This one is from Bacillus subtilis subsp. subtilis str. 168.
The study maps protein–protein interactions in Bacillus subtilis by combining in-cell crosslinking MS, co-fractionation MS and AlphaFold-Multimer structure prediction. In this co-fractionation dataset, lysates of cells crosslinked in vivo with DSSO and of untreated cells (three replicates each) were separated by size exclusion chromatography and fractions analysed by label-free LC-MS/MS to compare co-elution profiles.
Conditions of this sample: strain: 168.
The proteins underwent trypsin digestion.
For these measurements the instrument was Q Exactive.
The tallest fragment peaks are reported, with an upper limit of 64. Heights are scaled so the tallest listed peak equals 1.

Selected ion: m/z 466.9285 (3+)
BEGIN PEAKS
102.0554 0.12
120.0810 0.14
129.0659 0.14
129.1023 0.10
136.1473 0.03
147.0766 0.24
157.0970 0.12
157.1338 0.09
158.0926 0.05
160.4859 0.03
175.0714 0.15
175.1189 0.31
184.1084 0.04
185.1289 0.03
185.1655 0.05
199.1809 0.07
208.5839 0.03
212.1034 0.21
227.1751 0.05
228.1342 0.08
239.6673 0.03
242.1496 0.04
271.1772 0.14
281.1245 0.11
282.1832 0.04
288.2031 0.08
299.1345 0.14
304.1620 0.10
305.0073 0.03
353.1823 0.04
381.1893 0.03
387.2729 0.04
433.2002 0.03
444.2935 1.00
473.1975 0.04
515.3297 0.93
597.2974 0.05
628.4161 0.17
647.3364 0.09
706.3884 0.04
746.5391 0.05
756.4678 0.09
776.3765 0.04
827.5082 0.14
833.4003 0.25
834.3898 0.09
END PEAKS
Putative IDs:
1. SSPNSVAGALAGVLR (almost certain)
PTMs: none; Molecular formula: C59H103N19O20; Theoretical neutral mass: 1397.7627 Da; Precursor error: +0.7 ppm; Matched intensity: 76%; Cleavages seen: 10 of 14; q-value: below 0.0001; Protein: Stage V sporulation protein S (spoVS, P45693); Location: 10-24; Protein's organism: Bacillus subtilis
Assignments: 444.2935 y4, 515.3297 y5, 175.1189 y1, 147.0766 a2, 212.1034 internal PN, 628.4161 y6, 175.0714 b2, 299.1345 internal SPN, 129.0659 internal AG, 827.5082 y9, 271.1772 y2-NH3, 157.0970 internal GV, 281.1245 internal SPN-H2O, 129.1023 internal GV-CO, 157.1338 internal AL-CO, 756.4678 y8, 228.1342 internal VAG, 288.2031 y2, 158.0926 y1-NH3, 242.1496 internal GAL, 387.2729 y3, 184.1084 internal PN-CO, 473.1975 b5, 185.1289 internal AL